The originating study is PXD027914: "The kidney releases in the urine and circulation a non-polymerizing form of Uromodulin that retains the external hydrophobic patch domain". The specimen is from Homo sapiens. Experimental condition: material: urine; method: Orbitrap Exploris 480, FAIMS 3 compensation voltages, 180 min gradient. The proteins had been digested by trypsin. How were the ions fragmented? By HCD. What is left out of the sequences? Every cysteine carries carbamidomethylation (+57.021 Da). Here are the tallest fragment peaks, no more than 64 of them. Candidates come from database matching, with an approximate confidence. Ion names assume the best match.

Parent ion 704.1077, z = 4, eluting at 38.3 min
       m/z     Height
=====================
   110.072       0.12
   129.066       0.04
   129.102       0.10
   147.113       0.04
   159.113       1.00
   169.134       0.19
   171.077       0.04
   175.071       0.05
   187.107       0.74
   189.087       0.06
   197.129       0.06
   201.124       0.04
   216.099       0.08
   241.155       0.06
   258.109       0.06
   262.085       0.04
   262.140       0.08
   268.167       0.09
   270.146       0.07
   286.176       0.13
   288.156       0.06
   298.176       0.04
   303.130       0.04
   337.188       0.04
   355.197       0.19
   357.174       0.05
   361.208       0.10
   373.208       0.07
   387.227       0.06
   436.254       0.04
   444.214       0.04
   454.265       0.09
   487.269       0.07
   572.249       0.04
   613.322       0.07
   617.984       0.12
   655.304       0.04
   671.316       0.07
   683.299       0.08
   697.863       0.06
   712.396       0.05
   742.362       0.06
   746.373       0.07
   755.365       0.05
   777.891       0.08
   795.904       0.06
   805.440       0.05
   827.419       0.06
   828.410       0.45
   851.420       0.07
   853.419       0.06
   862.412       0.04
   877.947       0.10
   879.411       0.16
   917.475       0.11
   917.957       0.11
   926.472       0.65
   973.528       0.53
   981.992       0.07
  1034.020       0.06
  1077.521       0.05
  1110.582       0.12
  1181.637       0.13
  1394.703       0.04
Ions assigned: 147.113: y1, 262.140: y2, 361.208: y3, 805.440: y7, 973.528: y9, 487.269: y9(2+), 1110.582: y10, 1181.637: y11, 777.891: y14(2+), 828.410: y15(2+), 877.947: y16(2+), 926.472: y17(2+), 617.984: y17(3+), 1034.020: y19(2+), 1077.521: y20(2+), 187.107: b2, 286.176: b3, 373.208: b4, 851.420: b25(3+), 129.102: y1-H2O, 917.475: y17-H2O(2+), 917.957: y17-NH3(2+), 981.992: y18-NH3(2+), 268.167: b3-H2O, 355.197: b4-H2O, 454.265: b5-H2O, 159.113: a2, 169.134: int PV-CO, 171.077: int TS-H2O, 175.071: int SS, 189.087: int TS, 197.129: int PV, 201.124: int VT, 216.099: int SQ, 262.085: int TC, 270.146: int PAT, 288.156: int SVT, 298.176: int PVT, 303.130: int SSQ, 572.249: int PVTCN, 671.316: int PVTCNV, 110.072: immonium H
Rank 1: SVVSVTSSSQPVTCNVAHPATNTKVDK, probability 0.99
PTMs: only the fixed ones | Elemental formula: C117H197N35O43S | Share of listed intensity explained: 83% | Backbone bonds with an ion: 16 of 26 | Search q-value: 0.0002